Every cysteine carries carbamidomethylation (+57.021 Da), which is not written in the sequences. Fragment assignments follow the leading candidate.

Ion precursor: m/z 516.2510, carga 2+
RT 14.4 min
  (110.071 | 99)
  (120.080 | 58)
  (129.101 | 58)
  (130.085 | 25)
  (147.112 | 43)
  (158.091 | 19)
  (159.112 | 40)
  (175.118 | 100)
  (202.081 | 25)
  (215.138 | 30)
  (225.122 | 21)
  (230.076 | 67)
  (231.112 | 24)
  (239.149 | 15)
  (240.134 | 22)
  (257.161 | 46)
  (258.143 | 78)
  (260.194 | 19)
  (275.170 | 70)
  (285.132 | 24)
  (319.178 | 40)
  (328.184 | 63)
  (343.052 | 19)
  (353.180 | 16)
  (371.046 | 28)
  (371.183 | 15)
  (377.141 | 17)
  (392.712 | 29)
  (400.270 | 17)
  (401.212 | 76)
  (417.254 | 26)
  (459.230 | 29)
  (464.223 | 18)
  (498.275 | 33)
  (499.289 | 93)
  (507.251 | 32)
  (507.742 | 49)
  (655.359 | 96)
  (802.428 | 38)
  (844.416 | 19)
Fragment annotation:
  175.118 y1+
  110.071 immonium H
  655.359 y5+
  230.076 b2+
  328.184 y5++
  120.080 immonium F
  507.742 precursor-NH3++
  319.178 y5-H2O++
  802.428 y6+
  507.251 precursor-H2O++
  459.230 y7++
  392.712 y6-H2O++
  417.254 y3+
  202.081 a2+
  285.132 internal-FH
  158.091 y1-NH3+
  377.141 b3+
Putative peptide: NDFHTNKR 0.98
Formula: C43H66N16O14
Calculated monoisotopic mass: 1030.4944 Da
Error: -6.8 ppm
Cleavages seen: 5 of 7
Source protein: Small ribosomal subunit protein eS17 (RPS17, P08708)
Neutral mass: 1030.487 Da
Residues whose order the peaks leave open: H4-T5, N6-K7

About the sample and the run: This sample is of Homo sapiens origin. RIPA lysis, anti-FLAG M2 bead immunoprecipitation, FASP trypsin digestion; nanoLC (C18, 60 min gradient) on Orbitrap Exploris 480 with FAIMS (-40/-60 V), DDA HCD, label-free. The sample: strain: A549; material: cell lysate immunoprecipitate; extract: anti-FLAG immunoprecipitation. Digestion: trypsin. Data were collected with HCD fragmentation on Orbitrap Exploris 480.